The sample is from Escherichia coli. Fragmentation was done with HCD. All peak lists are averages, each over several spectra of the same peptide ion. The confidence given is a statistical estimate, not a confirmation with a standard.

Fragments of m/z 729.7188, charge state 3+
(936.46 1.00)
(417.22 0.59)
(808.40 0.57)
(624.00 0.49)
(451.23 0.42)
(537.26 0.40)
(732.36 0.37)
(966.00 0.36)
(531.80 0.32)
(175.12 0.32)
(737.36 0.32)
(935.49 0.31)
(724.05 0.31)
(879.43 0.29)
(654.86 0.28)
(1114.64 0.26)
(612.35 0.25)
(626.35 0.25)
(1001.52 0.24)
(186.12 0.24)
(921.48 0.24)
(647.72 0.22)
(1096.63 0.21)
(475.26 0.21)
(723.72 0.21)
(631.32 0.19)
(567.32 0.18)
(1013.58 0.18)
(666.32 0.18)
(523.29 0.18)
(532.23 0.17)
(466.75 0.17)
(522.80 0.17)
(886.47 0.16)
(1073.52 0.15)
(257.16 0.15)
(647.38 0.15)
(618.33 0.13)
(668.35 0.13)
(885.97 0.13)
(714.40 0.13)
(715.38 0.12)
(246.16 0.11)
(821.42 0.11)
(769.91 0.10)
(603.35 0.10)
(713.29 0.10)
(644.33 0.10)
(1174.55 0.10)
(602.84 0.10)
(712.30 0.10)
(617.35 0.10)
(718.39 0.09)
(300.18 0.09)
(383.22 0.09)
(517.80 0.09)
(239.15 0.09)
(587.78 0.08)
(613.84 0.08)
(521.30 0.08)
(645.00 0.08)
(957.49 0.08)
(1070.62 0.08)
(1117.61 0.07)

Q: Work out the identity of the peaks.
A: y1 175.12, y4 417.22, y6 631.32, y7 732.36, y8 879.43, y9 936.46, y10 1073.52, y10^2 537.26, y11 1174.55, y11^2 587.78, y17^2 966.00, y17^3 644.33, y18^2 1001.52, b2 186.12, b3 257.16, b9 1013.58, b10 1114.64, b11^2 626.35, b12^2 654.86, b16^2 885.97, y17-17^2 957.49, b3-18 239.15, b10-18 1096.63, b11-18^2 617.35, b14-18^2 769.91, precursor-18^3 723.72, precursor-17^3 724.05, b16^2+i 886.47

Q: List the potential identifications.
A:
1. GKAPYRQVLTHGFTVDGQGR, probability 99%